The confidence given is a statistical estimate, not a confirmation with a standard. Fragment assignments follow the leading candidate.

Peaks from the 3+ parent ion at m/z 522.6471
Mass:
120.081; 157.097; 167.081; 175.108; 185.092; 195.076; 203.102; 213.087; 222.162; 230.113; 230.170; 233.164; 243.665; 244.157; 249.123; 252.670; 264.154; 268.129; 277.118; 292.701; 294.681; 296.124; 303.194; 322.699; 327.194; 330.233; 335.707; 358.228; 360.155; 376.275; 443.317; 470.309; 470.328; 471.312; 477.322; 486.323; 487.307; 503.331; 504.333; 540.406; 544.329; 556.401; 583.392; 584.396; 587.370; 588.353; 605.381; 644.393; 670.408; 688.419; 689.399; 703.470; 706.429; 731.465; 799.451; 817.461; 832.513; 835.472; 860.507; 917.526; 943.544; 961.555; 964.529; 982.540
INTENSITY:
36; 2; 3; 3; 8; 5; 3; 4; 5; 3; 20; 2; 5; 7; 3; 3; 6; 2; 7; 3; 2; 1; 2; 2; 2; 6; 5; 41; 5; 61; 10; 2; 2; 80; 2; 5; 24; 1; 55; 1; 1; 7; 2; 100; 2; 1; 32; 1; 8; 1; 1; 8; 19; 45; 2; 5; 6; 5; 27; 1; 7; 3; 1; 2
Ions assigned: 376.275 -> y(1); 504.333 -> y(2); 252.670 -> y(2)²⁺; 605.381 -> y(3); 303.194 -> y(3)²⁺; 706.429 -> y(4); 835.472 -> y(5); 982.540 -> y(6); 358.228 -> b(1); 471.312 -> b(2); 584.396 -> b(3); 731.465 -> b(4); 860.507 -> b(5); 961.555 -> b(6); 486.323 -> y(2)-H2O; 487.307 -> y(2)-NH3; 244.157 -> y(2)-NH3²⁺; 587.370 -> y(3)-H2O; 588.353 -> y(3)-NH3; 294.681 -> y(3)-NH3²⁺; 688.419 -> y(4)-H2O; 689.399 -> y(4)-NH3; 817.461 -> y(5)-H2O; 964.529 -> y(6)-H2O; 943.544 -> b(6)-H2O; 330.233 -> a(1); 443.317 -> a(2); 556.401 -> a(3); 703.470 -> a(4); 832.513 -> a(5); 175.108 -> internal TT-CO; 185.092 -> internal TT-H2O; 203.102 -> internal TT; 230.113 -> internal TQ; 249.123 -> internal FE-CO; 277.118 -> internal FE; 120.081 -> immonium F; 230.170 -> intact tag
Possible identities:
1. (tmt)-QILFETTQK(tmt), probability 99%
Modifications: a TMT 6/10/11-plex tag on the N-terminus and a TMT 6/10/11-plex tag on K9; Chemical formula: C66[13C]8H122N14[15N]2O20; Monoisotopic mass: 1564.9230 Da; Cleavages seen: 8 of 8; Neutral mass: 1564.919 Da; Order not shown by the fragments: none

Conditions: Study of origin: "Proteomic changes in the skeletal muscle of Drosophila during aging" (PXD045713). Sample origin: Drosophila melanogaster. Recorded for this sample: run type: fraction series; strain: w1118; material: thorax (skeletal muscle), male; mixed conditions: age 1 week and 8 weeks; fraction: 4. Protein digestion was performed with trypsin. How were the spectra acquired? On Orbitrap Fusion, using HCD.